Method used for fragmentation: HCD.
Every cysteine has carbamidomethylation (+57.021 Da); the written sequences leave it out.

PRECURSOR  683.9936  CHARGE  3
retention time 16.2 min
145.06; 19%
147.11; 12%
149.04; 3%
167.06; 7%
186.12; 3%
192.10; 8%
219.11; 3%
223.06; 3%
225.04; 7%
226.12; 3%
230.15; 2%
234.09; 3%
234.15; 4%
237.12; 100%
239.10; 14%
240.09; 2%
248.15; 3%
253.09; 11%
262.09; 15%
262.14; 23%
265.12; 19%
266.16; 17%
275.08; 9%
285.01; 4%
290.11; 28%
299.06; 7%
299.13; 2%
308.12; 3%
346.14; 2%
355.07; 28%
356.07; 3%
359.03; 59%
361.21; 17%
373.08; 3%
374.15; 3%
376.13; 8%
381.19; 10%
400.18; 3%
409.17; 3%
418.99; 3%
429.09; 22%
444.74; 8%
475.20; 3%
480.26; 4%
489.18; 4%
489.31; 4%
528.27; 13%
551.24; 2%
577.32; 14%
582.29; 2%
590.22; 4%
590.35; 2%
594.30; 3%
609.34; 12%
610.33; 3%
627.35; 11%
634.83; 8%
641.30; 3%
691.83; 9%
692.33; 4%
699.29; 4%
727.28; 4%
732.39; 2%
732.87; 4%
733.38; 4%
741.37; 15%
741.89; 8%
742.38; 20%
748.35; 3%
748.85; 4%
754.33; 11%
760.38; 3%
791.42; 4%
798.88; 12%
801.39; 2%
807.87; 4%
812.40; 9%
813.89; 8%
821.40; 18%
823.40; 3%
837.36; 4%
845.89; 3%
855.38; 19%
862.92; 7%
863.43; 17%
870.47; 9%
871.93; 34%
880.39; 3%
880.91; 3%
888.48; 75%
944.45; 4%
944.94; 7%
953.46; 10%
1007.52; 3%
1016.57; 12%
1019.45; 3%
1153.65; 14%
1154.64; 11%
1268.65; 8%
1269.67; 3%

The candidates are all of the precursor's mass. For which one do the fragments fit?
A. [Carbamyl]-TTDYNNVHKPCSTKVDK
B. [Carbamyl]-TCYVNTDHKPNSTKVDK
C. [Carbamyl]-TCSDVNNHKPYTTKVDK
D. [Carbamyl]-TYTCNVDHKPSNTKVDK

Option: D; peptide: [Carbamyl]-TYTCNVDHKPSNTKVDK. b and y ions that find a matching peak: 7 for A, 16 for B, 7 for C and 19 for D.

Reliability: secure, 99%
Ion assignments: y1 (147.11) | y2 (262.14) | y3 (361.21) | y4 (489.31) | y5 (590.35) | y7 (791.42) | y8 (888.48) | y8(2+) (444.74) | y9 (1016.57) | y10 (1153.65) | y10(2+) (577.32) | y11 (1268.65) | y11(2+) (634.83) | y14(2+) (821.40) | y15(2+) (871.93) | y16(2+) (953.46) | b1 (145.06) | b2 (308.12) | b3 (409.17) | y8-H2O (870.47) | y13-H2O(2+) (732.39) | y13-NH3(2+) (732.87) | y14-H2O(2+) (812.40) | y15-H2O(2+) (862.92) | y16-H2O(2+) (944.45) | y16-NH3(2+) (944.94) | b2-H2O (290.11) | internal-PSN (299.13) | internal-CNV (374.15) | internal-TCN (376.13) | internal-DHK (381.19) | internal-PSNT (400.18) | internal-TCNV (475.20) | internal-VDHK (480.26) | internal-CNVD (489.18) | internal-PSNTK (528.27) | internal-PSNTKV (627.35)